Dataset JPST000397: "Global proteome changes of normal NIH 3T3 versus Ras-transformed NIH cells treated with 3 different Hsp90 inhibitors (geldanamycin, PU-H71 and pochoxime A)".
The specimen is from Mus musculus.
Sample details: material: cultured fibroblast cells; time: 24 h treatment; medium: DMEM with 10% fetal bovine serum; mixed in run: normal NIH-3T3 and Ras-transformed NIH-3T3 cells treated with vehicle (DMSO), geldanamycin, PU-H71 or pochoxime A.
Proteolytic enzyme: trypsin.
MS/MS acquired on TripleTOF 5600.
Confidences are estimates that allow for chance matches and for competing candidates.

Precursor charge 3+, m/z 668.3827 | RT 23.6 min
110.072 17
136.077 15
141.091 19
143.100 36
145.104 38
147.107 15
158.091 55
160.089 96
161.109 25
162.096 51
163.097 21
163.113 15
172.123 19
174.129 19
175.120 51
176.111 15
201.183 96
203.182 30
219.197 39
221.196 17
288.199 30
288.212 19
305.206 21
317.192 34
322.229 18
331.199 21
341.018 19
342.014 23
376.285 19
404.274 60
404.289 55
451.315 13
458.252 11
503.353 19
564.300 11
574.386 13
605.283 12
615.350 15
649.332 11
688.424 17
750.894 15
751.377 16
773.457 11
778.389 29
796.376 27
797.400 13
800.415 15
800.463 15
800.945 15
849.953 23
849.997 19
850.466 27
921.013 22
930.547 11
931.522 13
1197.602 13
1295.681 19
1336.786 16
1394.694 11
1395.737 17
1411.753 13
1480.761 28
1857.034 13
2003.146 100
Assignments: 175.12 [y1], 288.20 [y2], 796.38 [y6], 750.89 [y10^2], 800.42 [y11^2], 404.27 [b1], 503.35 [b2], 574.39 [b3], 688.42 [b4], 1336.79 [b7], 158.09 [y1-17], 649.33 [y5-18], 1411.75 [y9-18], 849.95 [b10-17^2], 376.29 [a1], 136.08 [Y immonium]
Best match: [iTRAQ8plex]-VVANSK[iTRAQ8plex]ESYELR, 0.99
Molecular formula: C74[13C]14H147N23[15N]2O27
Bond coverage: 8 of 11
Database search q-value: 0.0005
Source protein: Large ribosomal subunit protein eL22 (Rpl22, P67984)
Residues: 102-113
Measured neutral mass: 2002.126 Da